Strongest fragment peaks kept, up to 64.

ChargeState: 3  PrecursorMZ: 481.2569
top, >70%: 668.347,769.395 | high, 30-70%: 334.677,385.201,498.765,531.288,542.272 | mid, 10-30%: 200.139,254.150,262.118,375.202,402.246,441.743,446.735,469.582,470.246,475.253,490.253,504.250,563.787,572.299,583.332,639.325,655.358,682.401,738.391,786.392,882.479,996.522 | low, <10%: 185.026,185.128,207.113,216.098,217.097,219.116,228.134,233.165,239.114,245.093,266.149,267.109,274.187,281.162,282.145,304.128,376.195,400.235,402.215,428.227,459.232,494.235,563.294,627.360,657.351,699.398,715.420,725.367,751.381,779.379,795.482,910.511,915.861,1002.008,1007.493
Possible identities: {"QGLFNLTHEQVR": "almost certain"}
PTMs: none; Calculated monoisotopic mass: 1440.7474 Da; Error: +1.0 ppm; Explained intensity: 73%; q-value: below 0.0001; Organism: Chlorobaculum tepidum; Stretches of unproven order: G2-L3, V11-R12
Interpreted peaks: 274.187 (y2); 402.246 (y3); 531.288 (y4); 266.149 (y4++); 668.347 (y5); 334.677 (y5++); 769.395 (y6); 385.201 (y6++); 882.479 (y7); 441.743 (y7++); 996.522 (y8); 498.765 (y8++); 572.299 (y9++); 657.351 (y11++); 751.381 (y6-H2O); 376.195 (y6-H2O++); 490.253 (y8-NH3++); 563.294 (y9-H2O++); 563.787 (y9-NH3++); 281.162 (b3-H2O); 282.145 (b3-NH3); 428.227 (b4-H2O); 542.272 (b5-H2O); 655.358 (b6-H2O); 475.253 (precursor-H2O+++); 200.139 (internal-NL-CO); 228.134 (internal-NL); 239.114 (internal-TH); 262.118 (internal-FN); 267.109 (internal-HE); 375.202 (internal-LFN); 494.235 (internal-HEQV)

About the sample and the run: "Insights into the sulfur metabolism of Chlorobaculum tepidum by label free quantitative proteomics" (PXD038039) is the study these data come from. Sampled organism(s): Chlorobaculum tepidum TLS. The digestion used trypsin. Fragmentation mode: HCD.